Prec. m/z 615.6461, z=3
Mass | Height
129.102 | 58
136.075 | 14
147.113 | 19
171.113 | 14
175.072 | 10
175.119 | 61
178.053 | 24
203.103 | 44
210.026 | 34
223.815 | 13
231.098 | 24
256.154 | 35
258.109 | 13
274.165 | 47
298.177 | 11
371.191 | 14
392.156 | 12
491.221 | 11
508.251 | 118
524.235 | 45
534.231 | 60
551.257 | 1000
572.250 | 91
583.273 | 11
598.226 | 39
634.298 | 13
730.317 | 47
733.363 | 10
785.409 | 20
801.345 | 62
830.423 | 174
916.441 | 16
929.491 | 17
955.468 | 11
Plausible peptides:
#1 TEGKENKEVPVQEETK (prob. 0.90)
Precursor error: +0.1 ppm | Matched intensity: 22% | Backbone bonds with an ion: 6 of 15 | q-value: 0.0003 | From protein: Eukaryotic initiation factor 4F subunit p150 (TIF4631, P39935) | Organism: Saccharomyces cerevisiae | Residues whose order the peaks leave open: T1-E2, G3-E8, Q12-T15
Marked peaks: 147.11 = y1, 634.30 = y5, 733.36 = y6, 830.42 = y7, 929.49 = y8, 231.10 = b2, 916.44 = b8, 508.25 = b9(2+), 129.10 = y1-H2O, 203.10 = a2

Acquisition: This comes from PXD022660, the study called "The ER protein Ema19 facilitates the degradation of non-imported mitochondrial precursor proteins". Species in the dataset: Chlamydomonas reinhardtii and Saccharomyces cerevisiae. Experimental condition: material: cell lysate; medium: full medium with 2% glucose; extract: GFP-Trap co-immunoprecipitation, on-bead tryptic digest. Protein cleavage by trypsin. Acquisition instrument: Q Exactive HF. Processing: isotope clusters collapsed and converted to charge 1; other peaks left as measured.